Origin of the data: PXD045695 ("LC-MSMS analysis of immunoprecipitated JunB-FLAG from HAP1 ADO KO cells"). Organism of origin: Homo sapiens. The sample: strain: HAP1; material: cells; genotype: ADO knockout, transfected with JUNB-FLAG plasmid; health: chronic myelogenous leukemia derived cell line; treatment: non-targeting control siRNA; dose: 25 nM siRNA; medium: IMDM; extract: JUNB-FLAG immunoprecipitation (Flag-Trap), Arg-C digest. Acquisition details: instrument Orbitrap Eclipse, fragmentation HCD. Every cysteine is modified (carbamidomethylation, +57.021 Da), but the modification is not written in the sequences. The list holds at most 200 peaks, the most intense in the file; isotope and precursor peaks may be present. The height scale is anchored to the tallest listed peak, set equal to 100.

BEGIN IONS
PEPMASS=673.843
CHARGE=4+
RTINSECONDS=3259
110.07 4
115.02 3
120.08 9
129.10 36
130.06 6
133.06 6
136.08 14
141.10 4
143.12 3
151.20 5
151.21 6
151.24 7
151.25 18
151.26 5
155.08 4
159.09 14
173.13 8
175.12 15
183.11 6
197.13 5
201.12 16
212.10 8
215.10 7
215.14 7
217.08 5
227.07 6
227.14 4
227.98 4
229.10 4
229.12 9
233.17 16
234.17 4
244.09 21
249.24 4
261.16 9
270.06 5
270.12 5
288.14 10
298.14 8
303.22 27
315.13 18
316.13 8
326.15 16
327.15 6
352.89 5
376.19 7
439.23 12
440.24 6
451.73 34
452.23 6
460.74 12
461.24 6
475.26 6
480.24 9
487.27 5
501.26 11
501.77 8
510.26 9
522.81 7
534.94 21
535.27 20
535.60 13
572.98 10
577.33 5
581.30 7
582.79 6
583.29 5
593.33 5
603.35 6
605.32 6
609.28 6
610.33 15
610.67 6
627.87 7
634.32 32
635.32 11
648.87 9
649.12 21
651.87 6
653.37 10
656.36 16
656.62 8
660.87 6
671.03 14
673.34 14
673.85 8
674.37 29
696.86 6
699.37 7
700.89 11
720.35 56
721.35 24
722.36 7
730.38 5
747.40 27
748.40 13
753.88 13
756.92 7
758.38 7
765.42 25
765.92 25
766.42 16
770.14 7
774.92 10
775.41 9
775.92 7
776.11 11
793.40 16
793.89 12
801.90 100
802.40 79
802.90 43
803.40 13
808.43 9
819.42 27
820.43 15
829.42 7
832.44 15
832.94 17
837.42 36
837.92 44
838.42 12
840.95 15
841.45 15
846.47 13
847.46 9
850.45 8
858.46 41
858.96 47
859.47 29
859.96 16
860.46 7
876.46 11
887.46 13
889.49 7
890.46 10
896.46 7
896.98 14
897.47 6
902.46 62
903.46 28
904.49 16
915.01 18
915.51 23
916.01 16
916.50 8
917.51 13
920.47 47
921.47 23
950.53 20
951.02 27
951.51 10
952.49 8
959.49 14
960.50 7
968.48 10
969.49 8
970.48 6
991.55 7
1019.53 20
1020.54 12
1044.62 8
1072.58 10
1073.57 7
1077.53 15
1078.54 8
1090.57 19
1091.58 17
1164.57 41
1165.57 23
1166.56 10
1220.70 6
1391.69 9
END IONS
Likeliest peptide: RYWVDVTVAPNNISCAVISEDKR
Confidence: 0.99
Also possible: none in contention
Formula: C117H186N34O37S
Intensity explained: 50%
From protein: Tripartite motif-containing protein 5 (TRIM5, Q9C035)
Position in protein: 296-318
Taxon: Homo sapiens
Observed mass: 2691.343 Da
Order taken from the database: R1-V4, P10-N11, N12-I13, S19-D21
Marked peaks: 175.12 y1 +R | 303.22 y2 +K | 634.32 y5 +SED | 747.40 y6 +I | 846.47 y7 +V | 917.51 y8 +A | 1077.53 y9 +C | 1164.57 y10 +S | 582.79 y10++ | 1391.69 y12 +NI | 801.90 y14++ +PN | 534.94 y14+++ | 837.42 y15++ +A | 605.32 b4 | 720.35 b5 +D | 819.42 b6 +V | 920.47 b7 +T | 460.74 b7++ | 1019.53 b8 +V | 1090.57 b9 +A | 730.38 y6-NH3 | 793.40 y14-NH3++ | 902.46 b7-H2O | 451.73 b7-H2O++ | 452.23 b7-NH3++ | 501.26 b8-H2O++ | 577.33 a4 | 991.55 a8 | 673.85 p++++ | 173.13 int(VT-CO) | 183.11 int(VT-H2O) | 201.12 int(VT) | 212.10 int(PN) | 215.10 int(VD) | 217.08 int(SE) | 229.10 int(NN) | 326.15 int(PNN) | 439.23 int(PNNI) | 136.08 immonium Y | 159.09 immonium W | 327.15 int(PNN) iso1 | 440.24 int(PNNI) iso1 | 461.24 b7++ iso1 | 501.77 b8-H2O++ iso1 | 535.27 y14+++ iso1 | 535.60 y14+++ iso2 | 583.29 y10++ iso1 | 635.32 y5 iso1 | 721.35 b5 iso1 | 748.40 y6 iso1 | 802.40 y14++ iso1 | 802.90 y14++ iso2 | 803.40 y14++ iso3 | 820.43 b6 iso1 | 837.92 y15++ iso1 | 838.42 y15++ iso2 | 903.46 b7-H2O iso1 | 921.47 b7 iso1 | 1020.54 b8 iso1 | 1078.54 y9 iso1 | 1091.58 b9 iso1 | 1165.57 y10 iso1